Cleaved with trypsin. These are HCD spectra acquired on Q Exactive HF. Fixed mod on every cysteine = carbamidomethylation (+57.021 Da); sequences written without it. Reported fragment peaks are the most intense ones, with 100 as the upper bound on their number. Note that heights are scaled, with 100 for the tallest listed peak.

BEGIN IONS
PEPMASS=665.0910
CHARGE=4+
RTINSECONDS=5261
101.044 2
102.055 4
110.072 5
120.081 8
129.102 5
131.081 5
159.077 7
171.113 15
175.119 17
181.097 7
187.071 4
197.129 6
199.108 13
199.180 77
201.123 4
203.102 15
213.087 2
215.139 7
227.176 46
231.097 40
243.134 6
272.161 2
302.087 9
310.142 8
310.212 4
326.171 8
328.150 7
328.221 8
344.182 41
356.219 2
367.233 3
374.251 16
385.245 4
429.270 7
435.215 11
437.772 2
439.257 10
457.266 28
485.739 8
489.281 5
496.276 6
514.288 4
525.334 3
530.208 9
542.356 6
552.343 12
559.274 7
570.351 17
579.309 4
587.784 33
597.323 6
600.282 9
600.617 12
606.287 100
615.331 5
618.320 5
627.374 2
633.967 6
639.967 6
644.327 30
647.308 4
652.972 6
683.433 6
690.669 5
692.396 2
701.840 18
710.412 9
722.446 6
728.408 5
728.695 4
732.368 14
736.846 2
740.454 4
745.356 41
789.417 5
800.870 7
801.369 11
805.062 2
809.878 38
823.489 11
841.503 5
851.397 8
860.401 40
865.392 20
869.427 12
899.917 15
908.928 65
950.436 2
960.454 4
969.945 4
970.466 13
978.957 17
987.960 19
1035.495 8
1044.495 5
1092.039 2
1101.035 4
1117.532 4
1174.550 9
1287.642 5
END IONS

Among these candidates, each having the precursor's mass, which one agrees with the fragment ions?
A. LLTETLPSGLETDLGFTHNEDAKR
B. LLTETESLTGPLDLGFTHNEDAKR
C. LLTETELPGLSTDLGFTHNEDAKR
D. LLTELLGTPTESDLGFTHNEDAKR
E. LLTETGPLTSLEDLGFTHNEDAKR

It is D, LLTELLGTPTESDLGFTHNEDAKR.

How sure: 99%
Annotated peaks: 175.119 -> y1, 374.251 -> y3, 489.281 -> y4, 618.320 -> y5, 732.368 -> y6, 869.427 -> y7, 435.215 -> y7^2+, 970.466 -> y8, 485.739 -> y8^2+, 1117.532 -> y9, 559.274 -> y9^2+, 1174.550 -> y10, 587.784 -> y10^2+, 1287.642 -> y11, 644.327 -> y11^2+, 701.840 -> y12^2+, 745.356 -> y13^2+, 809.878 -> y14^2+, 860.401 -> y15^2+, 908.928 -> y16^2+, 606.287 -> y16^3+, 639.967 -> y17^3+, 987.960 -> y18^2+, 1044.495 -> y19^2+, 1101.035 -> y20^2+, 227.176 -> b2, 328.221 -> b3, 457.266 -> b4, 570.351 -> b5, 683.433 -> b6, 740.454 -> b7, 841.503 -> b8, 736.846 -> y13-NH3^2+, 800.870 -> y14-H2O^2+, 801.369 -> y14-NH3^2+, 899.917 -> y16-H2O^2+, 978.957 -> y18-H2O^2+, 1035.495 -> y19-H2O^2+, 1092.039 -> y20-H2O^2+, 310.212 -> b3-H2O, 439.257 -> b4-H2O, 552.343 -> b5-H2O, 722.446 -> b7-H2O, 823.489 -> b8-H2O, 199.180 -> a2, 429.270 -> a4, 542.356 -> a5, 131.081 -> GT-CO internal, 159.077 -> GT internal, 171.113 -> LG internal, 181.097 -> TP-H2O internal, 187.071 -> DA internal, 197.129 -> LT-H2O internal, 199.108 -> TP internal, 203.102 -> TE-CO internal, 213.087 -> TE-H2O internal, 215.139 -> LT internal, 231.097 -> TE internal, 243.134 -> EL internal, 272.161 -> LGT internal, 310.142 -> PTE-H2O internal, 326.171 -> LTE-H2O internal, 328.150 -> PTE internal, 344.182 -> LTE internal, 356.219 -> ELL internal, 385.245 -> LLGT internal, 530.208 -> PTESD internal, 102.055 -> imm E, 110.072 -> imm H, 120.081 -> imm F